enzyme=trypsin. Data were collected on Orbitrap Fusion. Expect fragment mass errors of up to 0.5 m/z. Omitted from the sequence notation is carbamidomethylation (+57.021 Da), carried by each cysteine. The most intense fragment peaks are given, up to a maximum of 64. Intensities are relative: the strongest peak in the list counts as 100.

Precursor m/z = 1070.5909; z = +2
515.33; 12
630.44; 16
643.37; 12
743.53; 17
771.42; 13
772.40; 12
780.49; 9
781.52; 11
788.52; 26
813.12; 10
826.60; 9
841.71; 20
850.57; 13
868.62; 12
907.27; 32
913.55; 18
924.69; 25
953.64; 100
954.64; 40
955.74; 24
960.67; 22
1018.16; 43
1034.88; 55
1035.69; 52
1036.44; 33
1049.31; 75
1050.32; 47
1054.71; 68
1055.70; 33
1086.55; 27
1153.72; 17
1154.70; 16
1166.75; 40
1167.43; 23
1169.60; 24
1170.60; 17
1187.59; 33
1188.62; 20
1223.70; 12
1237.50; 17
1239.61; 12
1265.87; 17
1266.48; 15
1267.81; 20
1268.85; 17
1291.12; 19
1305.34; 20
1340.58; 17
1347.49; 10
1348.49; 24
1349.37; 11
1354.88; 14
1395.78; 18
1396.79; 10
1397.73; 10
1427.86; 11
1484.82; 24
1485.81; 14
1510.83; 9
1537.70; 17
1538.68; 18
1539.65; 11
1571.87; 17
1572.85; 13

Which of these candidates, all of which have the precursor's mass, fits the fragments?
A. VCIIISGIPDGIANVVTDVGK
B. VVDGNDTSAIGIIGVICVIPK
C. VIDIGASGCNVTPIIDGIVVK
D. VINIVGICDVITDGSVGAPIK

C; VIDIGASGCNVTPIIDGIVVK.

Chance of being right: 0.99
Assignments:
515.33: y5
630.44: y6
743.53: y7
850.57: y17 2+
907.27: y18 2+
953.64: y9
954.64: y9 M+1
1054.71: y10
1055.70: y10 M+1
1086.55: b11
1153.72: y11
1169.60: b12-H2O
1187.59: b12
1188.62: b12 M+1
1267.81: y12
1268.85: y12 M+1
1397.73: b14
1427.86: y13
1484.82: y14
1485.81: y14 M+1
1510.83: b15
1571.87: y15
1572.85: y15 M+1